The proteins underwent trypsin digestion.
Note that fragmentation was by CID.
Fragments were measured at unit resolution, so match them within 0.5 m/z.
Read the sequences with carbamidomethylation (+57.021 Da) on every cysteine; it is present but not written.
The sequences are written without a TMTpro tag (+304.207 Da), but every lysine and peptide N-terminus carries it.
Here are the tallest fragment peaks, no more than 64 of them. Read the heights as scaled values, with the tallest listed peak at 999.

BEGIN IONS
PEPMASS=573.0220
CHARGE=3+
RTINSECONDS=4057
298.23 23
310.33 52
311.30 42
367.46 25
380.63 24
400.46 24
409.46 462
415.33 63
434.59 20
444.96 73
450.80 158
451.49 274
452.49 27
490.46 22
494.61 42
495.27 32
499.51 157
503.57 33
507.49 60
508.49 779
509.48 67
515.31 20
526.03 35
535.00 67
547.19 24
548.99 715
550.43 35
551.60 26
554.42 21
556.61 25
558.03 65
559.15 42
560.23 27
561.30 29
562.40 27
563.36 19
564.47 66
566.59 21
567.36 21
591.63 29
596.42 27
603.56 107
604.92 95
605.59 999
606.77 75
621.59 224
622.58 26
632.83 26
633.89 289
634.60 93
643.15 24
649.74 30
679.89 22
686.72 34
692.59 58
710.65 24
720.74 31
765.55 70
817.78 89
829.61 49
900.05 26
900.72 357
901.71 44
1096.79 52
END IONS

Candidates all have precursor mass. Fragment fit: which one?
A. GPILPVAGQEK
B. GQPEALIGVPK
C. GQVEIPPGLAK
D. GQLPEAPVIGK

D: GQLPEAPVIGK. Matches among the b and y ions: 2 for A, 5 for B, 4 for C and 14 for D.

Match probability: 99%
Labelled peaks: y1 451.49 | y2 508.49 | y3 621.59 | y4 720.74 | y5 817.78 | y5^2+ 409.46 | y6^2+ 444.96 | y8^2+ 558.03 | b3 603.56 | b5 829.61 | b6 900.72 | b6^2+ 450.80 | b7^2+ 499.51 | b8 1096.79 | b8^2+ 548.99 | b9^2+ 605.59 | b10^2+ 633.89 | y1 isotope 452.49 | y3 isotope 622.58 | b6 isotope 901.71